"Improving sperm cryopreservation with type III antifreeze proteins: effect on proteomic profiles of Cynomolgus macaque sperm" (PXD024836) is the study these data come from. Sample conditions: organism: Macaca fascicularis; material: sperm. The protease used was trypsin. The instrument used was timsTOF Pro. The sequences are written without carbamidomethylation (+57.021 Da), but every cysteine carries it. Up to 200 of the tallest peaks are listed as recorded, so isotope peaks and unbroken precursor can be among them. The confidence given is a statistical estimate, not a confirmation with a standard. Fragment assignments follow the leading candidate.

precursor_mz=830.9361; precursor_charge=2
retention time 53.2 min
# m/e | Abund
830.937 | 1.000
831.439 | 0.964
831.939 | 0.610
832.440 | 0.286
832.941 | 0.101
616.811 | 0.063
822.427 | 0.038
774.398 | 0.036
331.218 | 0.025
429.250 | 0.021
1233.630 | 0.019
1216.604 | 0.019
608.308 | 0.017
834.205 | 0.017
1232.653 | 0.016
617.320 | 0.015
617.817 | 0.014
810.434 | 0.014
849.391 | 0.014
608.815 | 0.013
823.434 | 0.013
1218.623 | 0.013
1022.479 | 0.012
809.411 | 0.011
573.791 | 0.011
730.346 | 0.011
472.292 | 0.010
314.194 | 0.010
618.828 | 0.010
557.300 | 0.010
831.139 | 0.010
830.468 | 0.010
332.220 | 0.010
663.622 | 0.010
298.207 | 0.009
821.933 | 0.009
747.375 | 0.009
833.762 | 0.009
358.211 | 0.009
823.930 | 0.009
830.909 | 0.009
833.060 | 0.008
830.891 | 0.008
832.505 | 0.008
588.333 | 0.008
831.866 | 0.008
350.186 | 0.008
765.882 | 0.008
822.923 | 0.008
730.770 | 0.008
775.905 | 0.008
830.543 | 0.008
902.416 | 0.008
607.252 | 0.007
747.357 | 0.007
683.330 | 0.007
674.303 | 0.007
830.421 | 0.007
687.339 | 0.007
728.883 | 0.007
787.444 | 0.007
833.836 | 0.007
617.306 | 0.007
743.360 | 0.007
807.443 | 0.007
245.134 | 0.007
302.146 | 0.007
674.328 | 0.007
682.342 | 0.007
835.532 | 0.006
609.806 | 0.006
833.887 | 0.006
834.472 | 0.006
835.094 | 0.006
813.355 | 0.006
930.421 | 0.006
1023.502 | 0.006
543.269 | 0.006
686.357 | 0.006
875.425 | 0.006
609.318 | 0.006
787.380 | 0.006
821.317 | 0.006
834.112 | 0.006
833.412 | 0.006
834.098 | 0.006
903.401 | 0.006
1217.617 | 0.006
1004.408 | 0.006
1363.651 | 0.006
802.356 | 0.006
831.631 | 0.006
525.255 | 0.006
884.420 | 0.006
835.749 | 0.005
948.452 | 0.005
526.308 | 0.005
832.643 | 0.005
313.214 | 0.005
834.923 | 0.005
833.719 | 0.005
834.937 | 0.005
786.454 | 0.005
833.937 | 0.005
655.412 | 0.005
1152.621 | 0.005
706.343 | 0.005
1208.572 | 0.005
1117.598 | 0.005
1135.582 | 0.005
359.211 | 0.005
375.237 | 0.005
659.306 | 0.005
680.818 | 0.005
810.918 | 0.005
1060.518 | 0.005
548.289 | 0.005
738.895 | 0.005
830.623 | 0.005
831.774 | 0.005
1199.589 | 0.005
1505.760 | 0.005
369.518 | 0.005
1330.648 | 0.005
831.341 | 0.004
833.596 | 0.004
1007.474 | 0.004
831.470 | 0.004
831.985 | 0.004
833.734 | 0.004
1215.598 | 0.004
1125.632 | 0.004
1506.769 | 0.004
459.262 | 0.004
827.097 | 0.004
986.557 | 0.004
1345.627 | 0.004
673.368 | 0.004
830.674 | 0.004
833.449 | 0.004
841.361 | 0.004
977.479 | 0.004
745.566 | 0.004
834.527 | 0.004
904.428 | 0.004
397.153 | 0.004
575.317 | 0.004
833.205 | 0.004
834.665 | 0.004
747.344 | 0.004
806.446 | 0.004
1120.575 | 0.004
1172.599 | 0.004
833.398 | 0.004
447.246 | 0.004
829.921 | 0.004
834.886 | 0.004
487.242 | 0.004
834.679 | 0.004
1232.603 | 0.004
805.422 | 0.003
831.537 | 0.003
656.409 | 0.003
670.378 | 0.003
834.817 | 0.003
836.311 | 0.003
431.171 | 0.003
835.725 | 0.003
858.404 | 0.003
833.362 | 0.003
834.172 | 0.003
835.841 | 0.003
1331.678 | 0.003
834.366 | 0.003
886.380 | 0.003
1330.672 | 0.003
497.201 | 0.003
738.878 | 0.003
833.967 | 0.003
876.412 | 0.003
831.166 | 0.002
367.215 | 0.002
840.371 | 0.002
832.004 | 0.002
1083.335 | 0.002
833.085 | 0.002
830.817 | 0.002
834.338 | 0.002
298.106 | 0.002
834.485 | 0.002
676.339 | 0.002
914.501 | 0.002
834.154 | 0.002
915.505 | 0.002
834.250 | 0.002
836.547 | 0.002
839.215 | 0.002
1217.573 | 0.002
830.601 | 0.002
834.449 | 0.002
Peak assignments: 331.22 y2 +RR, 676.34 y5 +ETD, 747.38 y6 +A, 875.43 y7 +Q, 1022.48 y8 +F, 1135.58 y9 +L, 1232.65 y10 +P, 616.81 y10^2, 1363.65 y11 +M, 682.34 y11^2, 738.90 y12^2 +L, 774.40 y13^2 +A, 298.21 b3 +IAL, 429.25 b4 +M, 526.31 b5 +P, 786.45 b7 +LF, 914.50 b8 +Q, 1330.65 b12, 314.19 y2-NH3, 659.31 y5-NH3, 730.35 y6-NH3, 858.40 y7-NH3, 1215.60 y10-NH3, 608.31 y10-NH3^2, 765.88 y13-NH3^2, 821.93 parent-H2O^2, 822.43 parent-NH3^2, 830.94 parent^2, 358.21 internal-PLF, 332.22 y2 iso1, 359.21 internal-PLF iso1, 608.82 y10-NH3^2 iso1, 609.32 y10-NH3^2 iso2, 822.92 parent-NH3^2 iso1, 915.51 b8 iso1
Rank 1: IALMPLFQAETDRR
Probability correct: 99%
Could also be: none found
Modified residues: none
Theoretical neutral mass: 1659.8767 Da
Precursor error: -11.4 ppm
Bonds covered: 10 of 13
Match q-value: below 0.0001
Residues whose order the peaks leave open: E10-D12